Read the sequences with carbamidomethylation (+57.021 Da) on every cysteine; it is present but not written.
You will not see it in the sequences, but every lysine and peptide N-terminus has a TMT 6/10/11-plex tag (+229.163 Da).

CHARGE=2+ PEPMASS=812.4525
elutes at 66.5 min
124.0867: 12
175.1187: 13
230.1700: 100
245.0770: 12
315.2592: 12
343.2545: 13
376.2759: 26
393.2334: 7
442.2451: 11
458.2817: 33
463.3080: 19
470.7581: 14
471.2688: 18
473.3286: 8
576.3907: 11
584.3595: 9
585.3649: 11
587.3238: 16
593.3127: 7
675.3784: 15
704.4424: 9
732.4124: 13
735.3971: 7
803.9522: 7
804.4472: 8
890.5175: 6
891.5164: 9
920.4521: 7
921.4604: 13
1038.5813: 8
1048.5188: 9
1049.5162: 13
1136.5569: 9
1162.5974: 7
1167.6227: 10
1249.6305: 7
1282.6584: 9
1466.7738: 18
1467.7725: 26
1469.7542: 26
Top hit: LDEFGEQLSK [very high]
Modifications: only the fixed ones
Elemental formula: C67[13C]8H120N14[15N]2O23
Theoretical neutral mass: 1622.8921 Da
Precursor mass error: -1.0 ppm
Matched intensity: 43%
Backbone bonds with an ion: 8 of 9
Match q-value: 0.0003
Order not shown by the fragments: G5-E6
Peak identities: 376.2759 y1 | 463.3080 y2 | 576.3907 y3 | 890.5175 y6 | 343.2545 b1 | 458.2817 b2 | 587.3238 b3 | 920.4521 b6 | 1048.5188 b7 | 315.2592 a1 | 230.1700 intact tag

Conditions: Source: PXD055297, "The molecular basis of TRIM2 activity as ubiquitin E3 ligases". Species listed for the study: Homo sapiens and Mus musculus. Sample conditions: method: TMT isobaric labelling, high pH reversed-phase fractionation, nanoLC-MS/MS DDA; fraction: fraction 11. Proteins were digested with trypsin. Fragmentation = HCD.